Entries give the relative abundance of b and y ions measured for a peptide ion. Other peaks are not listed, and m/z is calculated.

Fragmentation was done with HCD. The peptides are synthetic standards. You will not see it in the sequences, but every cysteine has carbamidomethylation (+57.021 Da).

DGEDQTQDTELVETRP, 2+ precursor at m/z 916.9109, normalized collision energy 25
116.071 [9] (y1)
173.056 [24] (b2)
272.172 [152] (y2)
302.098 [114] (b3)
373.219 [281] (y3)
417.125 [126] (b4)
502.262 [999] (y4)
545.184 [149] (b5)
601.330 [337] (y5)
646.231 [139] (b6)
708.852 [51] (y12²⁺)
714.414 [240] (y6)
774.290 [73] (b7)
843.457 [147] (y7)
859.379 [120] (b15²⁺)
859.397 [120] (y15²⁺)
889.317 [82] (b8)
944.505 [240] (y8)
990.365 [63] (b9)
1059.532 [357] (y9)
1119.407 [75] (b10)
1187.590 [351] (y10)
1232.491 [107] (b11)
1288.638 [351] (y11)
1331.560 [144] (b12)
1416.697 [34] (y12)
1460.602 [32] (b13)

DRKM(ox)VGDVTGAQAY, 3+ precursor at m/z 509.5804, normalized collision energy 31
182.081 [999] (y1)
253.118 [303] (y2)
381.177 [8] (y3)
400.230 [8] (b3)
409.695 [42] (b7²⁺)
459.229 [41] (b8²⁺)
538.264 [341] (b10²⁺)
547.266 [20] (b4)
573.782 [344] (b11²⁺)
637.812 [306] (b12²⁺)
646.334 [28] (b5)
673.330 [74] (b13²⁺)
703.356 [16] (b6)
818.383 [76] (b7)
917.451 [52] (b8)
1018.499 [26] (b9)
1075.520 [17] (b10)
1146.557 [64] (b11)

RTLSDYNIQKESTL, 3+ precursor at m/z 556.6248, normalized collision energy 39
132.102 [203] (y1)
186.124 [1] (b3²⁺)
233.150 [73] (y2)
258.156 [36] (b2)
287.153 [4] (b5²⁺)
320.182 [6] (y3)
368.685 [6] (b6²⁺)
371.240 [88] (b3)
409.735 [4] (y7²⁺)
425.706 [6] (b7²⁺)
449.224 [6] (y4)
458.272 [75] (b4)
482.248 [15] (b8²⁺)
546.278 [3] (b9²⁺)
573.299 [999] (b5)
577.319 [99] (y5)
649.317 [3] (y11²⁺)
674.846 [13] (b11²⁺)
705.378 [45] (y6)
718.362 [10] (b12²⁺)
736.362 [170] (b6)
818.462 [13] (y7)
850.405 [315] (b7)
963.489 [41] (b8)
1091.548 [62] (b9)

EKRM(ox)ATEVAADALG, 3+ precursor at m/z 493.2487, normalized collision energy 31
189.123 [111] (y2)
431.708 [32] (b7²⁺)
481.242 [121] (b8²⁺)
516.761 [257] (b9²⁺)
517.262 [103] (y6)
552.279 [170] (b10²⁺)
609.793 [999] (b11²⁺)
610.801 [198] (y12²⁺)
632.318 [20] (b5)
645.311 [307] (b12²⁺)
733.366 [13] (b6)
862.409 [19] (b7)
961.477 [30] (b8)
1032.514 [13] (b9)

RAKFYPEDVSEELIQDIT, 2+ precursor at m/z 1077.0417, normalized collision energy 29
120.066 [17] (y1)
228.146 [25] (b2)
233.150 [16] (y2)
356.240 [38] (b3)
476.235 [81] (y4)
503.309 [54] (b4)
553.785 [29] (b9²⁺)
589.319 [22] (y5)
597.301 [16] (b10²⁺)
661.822 [76] (b11²⁺)
666.372 [232] (b5)
726.344 [402] (b12²⁺)
782.886 [449] (b13²⁺)
839.428 [185] (b14²⁺)
892.468 [54] (b7)
903.457 [148] (b15²⁺)
960.971 [999] (b16²⁺)
1007.495 [156] (b8)
1017.513 [226] (b17²⁺)
1106.563 [112] (b9)
1193.595 [37] (b10)
1322.638 [79] (b11)
1451.680 [114] (b12)
1487.711 [22] (y13)
1564.764 [117] (b13)
1677.848 [141] (b14)

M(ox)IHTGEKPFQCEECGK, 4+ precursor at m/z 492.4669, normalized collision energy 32
147.113 [262] (y1)
204.134 [316] (y2)
261.127 [37] (b2)
364.165 [607] (y3)
391.644 [110] (y6²⁺)
395.862 [23] (b10³⁺)
398.186 [65] (b3)
455.726 [46] (b8²⁺)
493.208 [999] (y4)
529.260 [58] (b9²⁺)
569.580 [53] (y14³⁺)
577.734 [43] (y9²⁺)
593.290 [96] (b10²⁺)
622.250 [458] (y5)
641.781 [57] (y10²⁺)
673.305 [29] (b11²⁺)
685.297 [65] (b6)
706.303 [40] (y11²⁺)
734.813 [68] (y12²⁺)
737.826 [21] (b12²⁺)
782.281 [415] (y6)
785.337 [70] (y13²⁺)
1154.460 [51] (y9)

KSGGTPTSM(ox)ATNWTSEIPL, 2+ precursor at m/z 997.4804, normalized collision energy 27
229.155 [999] (y2)
342.239 [48] (y3)
431.225 [112] (b5)
668.304 [59] (b13²⁺)
718.827 [79] (b14²⁺)
826.865 [200] (b16²⁺)
883.407 [97] (b17²⁺)
934.430 [21] (b10)
1149.521 [26] (b12)
1335.600 [62] (b13)
1765.806 [53] (b17)

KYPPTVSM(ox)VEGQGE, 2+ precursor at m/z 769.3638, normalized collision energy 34
148.060 [999] (y1)
205.082 [877] (y2)
292.166 [825] (b2)
333.140 [119] (y3)
389.218 [162] (b3)
390.162 [100] (y4)
460.731 [207] (b8²⁺)
510.265 [113] (b9²⁺)
519.205 [147] (y5)
574.786 [79] (b10²⁺)
587.319 [100] (b5)
618.273 [71] (y6)
686.387 [464] (b6)
695.837 [111] (b13²⁺)
773.419 [119] (b7)
920.455 [521] (b8)
1019.523 [309] (b9)
1148.566 [269] (b10)
1246.562 [284] (y12)

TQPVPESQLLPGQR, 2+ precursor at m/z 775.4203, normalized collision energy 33
175.119 [51] (y1)
230.114 [686] (b2)
303.178 [5] (y2)
327.166 [104] (b3)
360.199 [19] (y3)
426.235 [62] (b4)
457.252 [481] (y4)
562.807 [468] (y10²⁺)
570.336 [125] (y5)
612.341 [19] (y11²⁺)
660.867 [47] (y12²⁺)
683.420 [77] (y6)
811.478 [41] (y7)
898.510 [174] (y8)
1027.553 [40] (y9)
1093.589 [4] (b10)
1124.606 [999] (y10)
1223.674 [34] (y11)
1320.727 [442] (y12)

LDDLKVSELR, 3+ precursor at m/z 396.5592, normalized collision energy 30
175.119 [66] (y1)
229.118 [99] (b2)
288.203 [213] (y2)
344.145 [94] (b3)
366.224 [238] (y6²⁺)
417.246 [46] (y3)
422.766 [282] (y7²⁺)
457.229 [12] (b4)
480.280 [258] (y8²⁺)
504.278 [446] (y4)
537.793 [999] (y9²⁺)
603.346 [575] (y5)
731.441 [185] (y6)
844.525 [15] (y7)